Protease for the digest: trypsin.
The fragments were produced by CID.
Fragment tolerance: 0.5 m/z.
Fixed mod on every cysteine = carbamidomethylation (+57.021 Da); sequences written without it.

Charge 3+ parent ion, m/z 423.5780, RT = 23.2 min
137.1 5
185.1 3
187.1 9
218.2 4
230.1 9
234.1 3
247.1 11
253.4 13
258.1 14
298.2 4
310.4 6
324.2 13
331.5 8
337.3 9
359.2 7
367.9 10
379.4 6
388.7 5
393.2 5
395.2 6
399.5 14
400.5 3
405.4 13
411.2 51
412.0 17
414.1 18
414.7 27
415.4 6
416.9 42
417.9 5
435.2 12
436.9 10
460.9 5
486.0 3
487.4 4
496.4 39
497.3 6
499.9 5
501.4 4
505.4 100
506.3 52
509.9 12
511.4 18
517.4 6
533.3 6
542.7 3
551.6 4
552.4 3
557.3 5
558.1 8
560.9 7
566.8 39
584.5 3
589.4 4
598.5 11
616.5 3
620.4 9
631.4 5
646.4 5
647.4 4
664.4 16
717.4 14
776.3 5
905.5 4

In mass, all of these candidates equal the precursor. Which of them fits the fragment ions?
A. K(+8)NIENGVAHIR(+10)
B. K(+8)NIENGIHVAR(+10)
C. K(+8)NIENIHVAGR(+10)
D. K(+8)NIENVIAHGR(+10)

Chosen: A (K(+8)NIENGVAHIR(+10)). Matching b and y ions: 17 for A, 10 for B, 10 for C and 10 for D.

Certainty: 0.99
What each peak is: 566.8 is y10^2+, 664.4 is b6, 509.9 is y9^2+, 435.2 is y3, 247.1 is b4^2+, 776.3 is y7, 388.7 is y7^2+, 646.4 is b6-H2O, 298.2 is y2, 905.5 is y8, 185.1 is y1